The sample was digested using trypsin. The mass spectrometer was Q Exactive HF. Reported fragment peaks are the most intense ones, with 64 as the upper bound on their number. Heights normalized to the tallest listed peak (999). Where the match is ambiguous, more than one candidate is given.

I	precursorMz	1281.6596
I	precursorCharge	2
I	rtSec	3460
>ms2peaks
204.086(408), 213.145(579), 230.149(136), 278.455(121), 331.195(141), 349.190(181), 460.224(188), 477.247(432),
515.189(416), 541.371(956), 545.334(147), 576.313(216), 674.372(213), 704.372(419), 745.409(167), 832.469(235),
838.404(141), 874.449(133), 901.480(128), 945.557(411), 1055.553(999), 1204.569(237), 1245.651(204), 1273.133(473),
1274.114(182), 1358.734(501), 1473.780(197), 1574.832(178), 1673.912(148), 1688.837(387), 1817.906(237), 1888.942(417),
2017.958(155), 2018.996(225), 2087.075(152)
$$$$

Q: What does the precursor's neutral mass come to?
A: It comes to 2561.305 Da, via (m/z − 1.00728) × 2.

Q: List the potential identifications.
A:
1) TKTTLEAENTDLANDLKQVQMAK [very strong, 99%]

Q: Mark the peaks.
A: b2+ 230.149, b3+ 331.195, y3+ 349.190, y4-NH3+ 460.224, y4+ 477.247, b5+ 545.334, y5+ 576.313, b6+ 674.372, y6+ 704.372, b7+ 745.409, y7+ 832.469, b8+ 874.449, y8+ 945.557, b11+ 1204.569, y11+ 1245.651, p-NH3++ 1273.133, y12+ 1358.734, y13+ 1473.780, y14+ 1574.832, y15+ 1688.837, y16+ 1817.906, y17+ 1888.942, y18+ 2017.958

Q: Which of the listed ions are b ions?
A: b2, b3, b5, b6, b7, b8 and b11.

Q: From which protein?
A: Myosin motor domain-containing protein (DPMN_026642, A0A9D4RDQ0), residues 1118 to 1140.

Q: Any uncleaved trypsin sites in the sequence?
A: No cut occurred after K2 and K17, so the count is 2.